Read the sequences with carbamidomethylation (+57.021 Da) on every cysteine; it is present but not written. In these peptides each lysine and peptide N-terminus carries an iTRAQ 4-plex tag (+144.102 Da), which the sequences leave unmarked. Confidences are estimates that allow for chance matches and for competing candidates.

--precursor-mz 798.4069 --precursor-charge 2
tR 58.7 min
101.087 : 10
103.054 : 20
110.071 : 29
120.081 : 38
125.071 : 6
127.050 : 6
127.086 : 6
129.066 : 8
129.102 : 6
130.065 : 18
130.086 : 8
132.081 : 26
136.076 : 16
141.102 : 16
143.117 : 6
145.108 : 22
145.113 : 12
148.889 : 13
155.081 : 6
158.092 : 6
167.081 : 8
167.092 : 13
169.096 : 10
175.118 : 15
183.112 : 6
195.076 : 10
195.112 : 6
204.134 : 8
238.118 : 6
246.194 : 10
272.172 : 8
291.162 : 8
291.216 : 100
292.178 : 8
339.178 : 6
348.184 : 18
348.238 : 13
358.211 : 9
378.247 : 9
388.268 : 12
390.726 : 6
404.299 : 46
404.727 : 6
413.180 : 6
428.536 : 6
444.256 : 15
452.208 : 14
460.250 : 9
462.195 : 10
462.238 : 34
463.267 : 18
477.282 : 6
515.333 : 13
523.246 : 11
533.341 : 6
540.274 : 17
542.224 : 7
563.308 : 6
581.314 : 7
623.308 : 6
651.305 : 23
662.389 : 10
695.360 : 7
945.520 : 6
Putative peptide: FCAQPWEEIK, probability 0.99
PTMs: only the fixed ones
Chemical formula: C68[13C]6H110N16[15N]2O19S
Theoretical neutral mass: 1594.8057 Da
Share of listed intensity explained: 37%
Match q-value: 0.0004
Organism: Homo sapiens
Observed mass: 1594.799 Da
Residues whose order the peaks leave open: P5-W6
Explained peaks: 291.216 y1; 404.299 y2; 533.341 y3; 662.389 y4; 945.520 y6; 292.178 b1; 452.208 b2; 523.246 b3; 651.305 b4; 515.333 y3-H2O; 623.308 a4; 413.180 int(PWE); 542.224 int(PWEE); 120.081 immonium F; 145.108 intact tag

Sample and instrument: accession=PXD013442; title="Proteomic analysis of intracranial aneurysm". Origin (species): Homo sapiens. The sample: material: brain vessel tissue; groups in itraq mix: control and three intracranial aneurysm subgroups (pooled). Protease for the digest: trypsin. Mass spectrometer LTQ Orbitrap, fragmentation HCD.